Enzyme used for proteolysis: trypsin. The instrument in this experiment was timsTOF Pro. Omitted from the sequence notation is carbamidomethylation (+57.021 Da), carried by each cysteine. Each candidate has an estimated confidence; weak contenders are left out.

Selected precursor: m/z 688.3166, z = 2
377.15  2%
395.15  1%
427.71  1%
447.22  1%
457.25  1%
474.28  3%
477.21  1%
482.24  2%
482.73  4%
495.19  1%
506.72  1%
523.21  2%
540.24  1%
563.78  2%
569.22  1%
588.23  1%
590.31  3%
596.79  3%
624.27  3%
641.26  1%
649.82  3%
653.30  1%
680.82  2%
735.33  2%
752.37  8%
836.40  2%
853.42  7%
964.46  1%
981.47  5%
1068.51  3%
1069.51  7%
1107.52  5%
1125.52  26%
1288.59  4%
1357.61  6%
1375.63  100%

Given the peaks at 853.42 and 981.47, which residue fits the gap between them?
It works out to 128.05, which fits glutamine (Q) (residue mass 128.06).

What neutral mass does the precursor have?
Computed: 1374.619 Da. Method: (m/z − 1.00728) × 2.

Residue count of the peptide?
The peptide has 12 residues.

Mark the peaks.
377.15  b4-H2O
395.15  b4
457.25  y4-NH3
474.28  y4
482.24  y8-H2O²⁺
482.73  y8-NH3²⁺
523.21  b5
624.27  b6
735.33  y6-NH3
752.37  y6
836.40  y7-NH3
853.42  y7
964.46  y8-NH3
981.47  y8
1068.51  y9
1107.52  y10-H2O
1125.52  y10
1288.59  y11
1375.63  precursor

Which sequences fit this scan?
* SYGSQTYDNGRK | 99%

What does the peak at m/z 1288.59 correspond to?
Assignment for m/z 1288.59: y11, i.e. the last 11 residues (YGSQTYDNGRK), charge 1+.